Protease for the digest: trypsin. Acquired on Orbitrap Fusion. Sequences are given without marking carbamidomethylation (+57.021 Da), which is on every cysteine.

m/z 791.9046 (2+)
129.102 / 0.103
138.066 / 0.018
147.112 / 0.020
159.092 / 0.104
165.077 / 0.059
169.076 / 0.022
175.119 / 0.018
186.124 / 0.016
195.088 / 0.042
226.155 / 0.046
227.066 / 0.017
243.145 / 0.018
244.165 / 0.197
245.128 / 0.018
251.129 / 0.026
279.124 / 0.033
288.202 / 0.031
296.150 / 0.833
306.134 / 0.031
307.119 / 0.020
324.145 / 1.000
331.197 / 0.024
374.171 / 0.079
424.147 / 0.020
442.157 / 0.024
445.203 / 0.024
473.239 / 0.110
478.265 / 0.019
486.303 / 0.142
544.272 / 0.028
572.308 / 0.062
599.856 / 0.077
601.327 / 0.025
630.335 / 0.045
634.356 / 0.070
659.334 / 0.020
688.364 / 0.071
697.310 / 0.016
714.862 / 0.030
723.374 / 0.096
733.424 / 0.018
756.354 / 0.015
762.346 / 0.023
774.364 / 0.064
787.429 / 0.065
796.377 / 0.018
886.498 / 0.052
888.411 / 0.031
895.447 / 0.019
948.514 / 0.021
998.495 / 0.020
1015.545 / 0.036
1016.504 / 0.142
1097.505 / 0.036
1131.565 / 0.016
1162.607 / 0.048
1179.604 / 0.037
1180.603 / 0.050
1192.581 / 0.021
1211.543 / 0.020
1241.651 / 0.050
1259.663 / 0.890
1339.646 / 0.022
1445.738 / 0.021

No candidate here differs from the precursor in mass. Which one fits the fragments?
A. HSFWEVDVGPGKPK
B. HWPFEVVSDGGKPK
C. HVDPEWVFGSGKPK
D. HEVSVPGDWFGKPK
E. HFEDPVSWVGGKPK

HWPFEVVSDGGKPK, option B. How many b and y ions match? 6 for A, 20 for B, 6 for C, 6 for D and 8 for E.

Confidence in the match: 99%
Fragment matches: 129.102 [y1-H2O]; 147.112 [y1]; 159.092 [W immonium]; 186.124 [GK internal]; 226.155 [y2-H2O]; 243.145 [GGK internal]; 244.165 [y2]; 245.128 [PF internal]; 296.150 [a2]; 306.134 [b2-H2O]; 324.145 [b2]; 374.171 [PFE internal]; 473.239 [PFEV internal]; 486.303 [y5]; 572.308 [PFEVV internal]; 601.327 [y6]; 630.335 [y12^2]; 688.364 [y7]; 697.310 [b5]; 714.862 [y13-NH3^2]; 723.374 [y13^2]; 787.429 [y8]; 796.377 [b6]; 886.498 [y9]; 895.447 [b7]; 1015.545 [y10]; 1097.505 [b9]; 1162.607 [y11]; 1211.543 [b11]; 1241.651 [y12-H2O]; 1259.663 [y12]; 1339.646 [b12]; 1445.738 [y13]